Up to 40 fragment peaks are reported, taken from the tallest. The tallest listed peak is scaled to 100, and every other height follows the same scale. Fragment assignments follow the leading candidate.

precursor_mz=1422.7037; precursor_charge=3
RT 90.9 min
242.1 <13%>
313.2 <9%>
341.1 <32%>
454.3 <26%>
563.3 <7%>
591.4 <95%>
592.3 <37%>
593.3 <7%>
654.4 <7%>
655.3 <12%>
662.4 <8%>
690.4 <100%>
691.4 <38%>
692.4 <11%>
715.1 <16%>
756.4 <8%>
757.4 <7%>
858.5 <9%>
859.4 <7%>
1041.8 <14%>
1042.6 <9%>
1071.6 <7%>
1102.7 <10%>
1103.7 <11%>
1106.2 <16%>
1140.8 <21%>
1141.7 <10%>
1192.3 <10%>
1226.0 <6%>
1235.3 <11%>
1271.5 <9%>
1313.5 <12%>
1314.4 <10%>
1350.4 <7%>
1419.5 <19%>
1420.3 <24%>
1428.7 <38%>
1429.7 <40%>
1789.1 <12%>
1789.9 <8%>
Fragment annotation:
ion	m/z
y5	655.3
y6	756.4
y9	1071.6
y12	1428.7
y12^2	715.1
y18^2	1041.8
y36^3	1271.5
b10	1103.7
b28^2	1419.5
y24^2 or b26^2	1313.5
y12 M+1	1429.7
Peptide call: (carb)-AQVLHVPAPFPGTPGQASPAAFPSKEPDPPYSVETPYGYR (0.25); alternatively anything else (0.75)
Precursor neutral mass: 4265.089 Da

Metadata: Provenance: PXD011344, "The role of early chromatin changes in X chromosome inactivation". Sample: Mus musculus. Experimental condition: strain: TX1072 female embryonic stem cell line or derived clone; material: embryonic stem cell nuclear extract; extract: anti-FLAG immunoprecipitation, on-bead digest. enzyme=trypsin. For these measurements the instrument was Orbitrap Fusion and fragmentation was done by HCD. Expect fragment mass errors of up to 0.5 m/z.